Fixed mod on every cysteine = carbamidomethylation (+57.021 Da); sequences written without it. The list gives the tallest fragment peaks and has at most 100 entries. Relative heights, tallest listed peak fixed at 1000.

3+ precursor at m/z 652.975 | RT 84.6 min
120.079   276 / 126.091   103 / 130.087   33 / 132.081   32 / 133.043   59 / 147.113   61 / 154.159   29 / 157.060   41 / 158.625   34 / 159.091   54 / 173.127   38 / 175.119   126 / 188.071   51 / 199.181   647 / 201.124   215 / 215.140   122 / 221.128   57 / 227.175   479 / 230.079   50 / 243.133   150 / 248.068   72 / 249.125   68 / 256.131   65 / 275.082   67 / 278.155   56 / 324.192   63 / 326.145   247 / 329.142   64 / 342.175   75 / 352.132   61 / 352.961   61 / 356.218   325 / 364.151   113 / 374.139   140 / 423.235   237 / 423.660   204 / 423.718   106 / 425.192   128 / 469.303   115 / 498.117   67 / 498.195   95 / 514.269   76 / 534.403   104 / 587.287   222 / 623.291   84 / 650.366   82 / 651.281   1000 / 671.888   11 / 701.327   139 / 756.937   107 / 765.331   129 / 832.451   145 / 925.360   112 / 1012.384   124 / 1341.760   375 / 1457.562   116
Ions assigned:
  147.11 y1
  278.16 y2
  425.19 y3
  651.28 y5
  326.15 y5++
  765.33 y6
  925.36 y7
  1012.38 y8
  227.18 b2
  356.22 b3
  469.30 b4
  832.45 b7
  130.09 y1-NH3
  587.29 y5-CH4SO
  701.33 y6-CH4SO
  498.20 y8-NH3++
  199.18 a2
  173.13 int. LS-CO
  201.12 int. LS
  215.14 int. LE-CO
  221.13 int. FT-CO
  243.13 int. LE
  248.07 int. SC
  249.13 int. FT
  275.08 int. CN
  364.15 int. FTD
  374.14 int. PEM(ox)
  120.08 imm F
  133.04 imm C(cam)
Proposed sequence: LLELFTDLSCNPEM(ox)MK, probability 0.90; else LLELFTDLSCNPEMM(ox)K, probability 0.05
Positional isomers that this scan does not fully resolve.
Elemental formula: C84H137N19O28S3 | Calculated monoisotopic mass: 1955.9043 Da | Backbone bonds with an ion: 11 of 15 | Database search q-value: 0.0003 | Source protein: BRO1 domain-containing protein BROX (BROX, Q5VW32) | Species: Homo sapiens | Precursor neutral mass: 1955.903 Da | Order taken from the database: F5-D7, P12-E13

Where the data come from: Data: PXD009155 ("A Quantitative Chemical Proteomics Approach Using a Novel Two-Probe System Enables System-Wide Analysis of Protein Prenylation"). The study's record names Homo sapiens and Mus musculus. The protease used was trypsin. Instrument | Q Exactive.